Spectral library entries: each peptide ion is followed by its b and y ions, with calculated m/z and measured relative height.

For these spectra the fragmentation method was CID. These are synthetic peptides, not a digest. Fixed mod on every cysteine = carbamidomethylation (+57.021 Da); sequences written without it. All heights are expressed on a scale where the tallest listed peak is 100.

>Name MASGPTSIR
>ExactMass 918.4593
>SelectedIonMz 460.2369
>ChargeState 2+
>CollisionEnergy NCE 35
m/e|Int. %|ion
717.3890|100|y(7)
203.0849|26|b(2)
573.3355|24|y(5)
630.3569|20|y(6)
175.1190|17|y(1)
788.4261|15|y(8)
359.1981|13|y(7)(2+)
290.1169|8|b(3)
347.1384|5|b(4)
287.1714|4|y(5)(2+)
375.2350|3|y(3)
394.7167|3|y(8)(2+)
288.2030|2|y(2)
745.3549|2|b(8)
632.2708|1|b(7)
476.2827|1|y(4)
545.2388|1|b(6)
444.1911|1|b(5)
315.6821|1|y(6)(2+)
$$$$

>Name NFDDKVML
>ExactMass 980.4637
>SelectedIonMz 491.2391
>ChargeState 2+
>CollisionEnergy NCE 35
m/e|Int. %|ion
720.3597|100|y(6)
425.6918|79|b(7)(2+)
434.2177|68|y(7)(2+)
850.3763|68|b(7)
360.1716|33|b(6)(2+)
262.1186|26|b(2)
719.3359|22|b(6)
263.1424|16|y(2)
605.3327|11|y(5)
377.1456|7|b(3)
362.2108|5|y(3)
620.2675|4|b(5)
867.4280|3|y(7)
303.1700|1|y(5)(2+)
492.1725|1|b(4)
$$$$

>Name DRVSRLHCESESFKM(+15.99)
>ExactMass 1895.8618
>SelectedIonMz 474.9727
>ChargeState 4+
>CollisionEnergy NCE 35
m/e|Int. %|ion
414.1999|100|b(10)(3+)
457.2141|97|b(11)(3+)
385.1892|94|b(9)(3+)
528.2487|70|y(4)
432.7436|60|b(7)(2+)
577.2802|57|b(9)(2+)
441.2166|35|y(3)
685.3175|30|b(11)(2+)
620.7962|21|b(10)(2+)
802.3677|20|b(13)(2+)
744.3232|20|y(6)
517.2019|18|y(8)(2+)
437.1866|18|y(7)(2+)
657.2913|18|y(5)
512.7589|16|b(8)(2+)
342.1750|12|b(8)(3+)
294.1482|11|y(2)
264.6280|10|y(4)(2+)
480.5517|8|y(11)(3+)
166.0532|8|y(1)
728.8335|7|b(12)(2+)
720.3239|5|y(11)(2+)
372.6653|5|y(6)(2+)
458.2358|5|b(4)
364.2141|5|b(6)(2+)
428.5180|4|y(10)(3+)
288.8315|4|b(7)(3+)
585.7313|3|y(9)(2+)
535.2476|3|b(13)(3+)
727.4210|3|b(6)
307.6721|2|b(5)(2+)
221.1120|1|y(3)(2+)
873.3658|1|y(7)
329.1493|1|y(5)(2+)
642.2734|1|y(10)(2+)
272.1353|1|b(2)
486.2248|1|b(12)(3+)
243.1452|1|b(6)(3+)
186.1055|1|b(3)(2+)
1033.3965|1|y(8)
205.4505|1|b(5)(3+)
864.4799|1|b(7)
1369.6277|1|b(11)
891.4247|1|y(14)(2+)
1024.5105|1|b(8)
813.3741|1|y(13)(2+)
$$$$

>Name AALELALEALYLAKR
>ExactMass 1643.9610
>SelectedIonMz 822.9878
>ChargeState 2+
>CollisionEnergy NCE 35
m/e|Int. %|ion
963.5622|100|y(8)
1076.6462|90|y(9)
1147.6833|90|y(10)
834.5196|84|y(7)
650.3984|57|y(5)
763.4825|44|y(6)
751.9507|33|y(13)(2+)
882.4931|29|b(9)
1260.7675|29|y(11)
569.3293|29|b(6)
487.3351|21|y(4)
630.8873|15|y(11)(2+)
995.5771|14|b(10)
682.4134|13|b(7)
695.4086|13|y(12)(2+)
498.2922|13|b(5)
374.2510|12|y(3)
1158.6405|12|b(11)
385.2082|11|b(4)
1389.8101|8|y(12)
574.3453|6|y(10)(2+)
1271.7246|5|b(12)
811.4560|4|b(8)
303.2139|4|y(2)
1342.7617|3|b(13)
256.1656|3|b(3)
538.8268|2|y(9)(2+)
787.4692|2|y(14)(2+)
482.2847|1|y(8)(2+)
1502.8940|1|y(13)
417.7634|1|y(7)(2+)
1470.8567|1|b(14)
$$$$